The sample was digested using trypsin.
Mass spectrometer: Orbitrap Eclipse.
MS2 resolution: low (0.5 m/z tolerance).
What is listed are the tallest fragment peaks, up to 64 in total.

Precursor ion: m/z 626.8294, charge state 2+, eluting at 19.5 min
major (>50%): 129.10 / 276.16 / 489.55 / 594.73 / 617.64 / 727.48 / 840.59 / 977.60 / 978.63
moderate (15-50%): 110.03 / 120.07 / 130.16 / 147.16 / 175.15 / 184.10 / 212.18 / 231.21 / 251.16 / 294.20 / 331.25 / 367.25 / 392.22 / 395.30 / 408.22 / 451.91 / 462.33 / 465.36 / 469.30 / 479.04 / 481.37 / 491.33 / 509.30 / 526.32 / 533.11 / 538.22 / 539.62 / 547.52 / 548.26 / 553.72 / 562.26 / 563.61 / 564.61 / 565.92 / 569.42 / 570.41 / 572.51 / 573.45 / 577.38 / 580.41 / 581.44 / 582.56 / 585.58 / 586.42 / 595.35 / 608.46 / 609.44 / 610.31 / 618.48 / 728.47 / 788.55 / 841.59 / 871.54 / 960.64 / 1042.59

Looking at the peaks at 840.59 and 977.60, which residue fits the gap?
The gap equals 137.01 and corresponds to histidine (H), which has a residue mass of 137.06.

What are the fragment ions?
mz,ion
147.16,y1 +K
294.20,y2 +F
408.22,y3 +N
580.41,y5 +AT
727.48,y6 +F
840.59,y7 +L
977.60,y8 +H
489.55,y8(2+)
276.16,b2 +M(+15.99)K
526.32,b4 +HL
129.10,y1-H2O
491.33,y4-H2O
395.30,b3-H2O
509.30,y4 or b4-NH3
617.64,parent-H2O(2+)
110.03,imm(H)
728.47,y6 M+1
841.59,y7 M+1
978.63,y8 M+1

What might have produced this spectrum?
M(+15.99)KHLFATNFK (firm)

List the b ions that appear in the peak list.
b2 and b4.

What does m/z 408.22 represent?
Identity of m/z 408.22: y3 - the last 3 residues (NFK), charge 1+.